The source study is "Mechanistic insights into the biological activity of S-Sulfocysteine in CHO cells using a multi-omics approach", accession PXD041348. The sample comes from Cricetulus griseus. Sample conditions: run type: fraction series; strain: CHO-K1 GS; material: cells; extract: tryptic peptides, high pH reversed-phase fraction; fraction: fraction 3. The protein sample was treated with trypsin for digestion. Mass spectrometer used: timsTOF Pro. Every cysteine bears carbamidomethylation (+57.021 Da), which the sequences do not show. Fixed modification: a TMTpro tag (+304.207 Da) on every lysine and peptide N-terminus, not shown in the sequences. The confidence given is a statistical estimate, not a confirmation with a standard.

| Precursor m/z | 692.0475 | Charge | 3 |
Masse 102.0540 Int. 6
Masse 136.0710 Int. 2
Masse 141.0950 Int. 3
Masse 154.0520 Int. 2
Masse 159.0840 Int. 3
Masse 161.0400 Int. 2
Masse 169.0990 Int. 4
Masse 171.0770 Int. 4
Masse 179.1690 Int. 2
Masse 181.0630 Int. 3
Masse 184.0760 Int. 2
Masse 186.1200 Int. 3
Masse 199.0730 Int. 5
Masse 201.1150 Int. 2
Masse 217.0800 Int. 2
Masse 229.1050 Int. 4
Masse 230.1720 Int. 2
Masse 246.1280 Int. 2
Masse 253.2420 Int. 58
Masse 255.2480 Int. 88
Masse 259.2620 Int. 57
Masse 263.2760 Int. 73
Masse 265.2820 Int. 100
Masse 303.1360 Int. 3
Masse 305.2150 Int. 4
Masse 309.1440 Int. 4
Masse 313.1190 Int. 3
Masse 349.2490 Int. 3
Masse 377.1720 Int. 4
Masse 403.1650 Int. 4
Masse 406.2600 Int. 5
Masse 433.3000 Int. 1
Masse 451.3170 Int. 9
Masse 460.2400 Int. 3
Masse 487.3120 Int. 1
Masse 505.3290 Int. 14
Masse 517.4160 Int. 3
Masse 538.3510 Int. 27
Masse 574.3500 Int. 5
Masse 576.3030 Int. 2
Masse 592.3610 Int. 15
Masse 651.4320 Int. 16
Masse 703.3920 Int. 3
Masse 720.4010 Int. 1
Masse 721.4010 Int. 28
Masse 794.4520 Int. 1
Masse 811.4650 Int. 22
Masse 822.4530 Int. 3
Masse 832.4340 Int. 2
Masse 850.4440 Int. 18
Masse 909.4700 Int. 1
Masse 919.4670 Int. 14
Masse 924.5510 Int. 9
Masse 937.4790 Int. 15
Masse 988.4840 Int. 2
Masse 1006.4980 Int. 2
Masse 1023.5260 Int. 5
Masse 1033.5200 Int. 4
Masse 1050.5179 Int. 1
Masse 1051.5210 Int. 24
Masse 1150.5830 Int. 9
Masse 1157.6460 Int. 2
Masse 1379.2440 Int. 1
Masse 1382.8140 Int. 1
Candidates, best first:
#1 TVSEESNVLCLSK | 0.99
Modifications: only the fixed ones | Mass error: -3.2 ppm | Intensity explained: 36% | Cleavages seen: 12 of 12 | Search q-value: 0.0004 | Measured neutral mass: 2073.121 Da | Termini: one end was not made by the enzyme | Order not shown by the fragments: none
Ions assigned: 102.0540 immonium E, 305.2150 tag ion, 406.2600 b1, 451.3170 y1, 487.3120 b2-H2O, 505.3290 b2, 538.3510 y2, 574.3500 b3-H2O, 592.3610 b3, 651.4320 y3, 703.3920 b4-H2O, 721.4010 b4, 811.4650 y4, 822.4530 a5, 832.4340 b5-H2O, 850.4440 b5, 919.4670 b6-H2O, 924.5510 y5, 937.4790 b6, 1023.5260 a7, 1033.5200 b7-H2O, 1051.5210 b7, 1150.5830 b8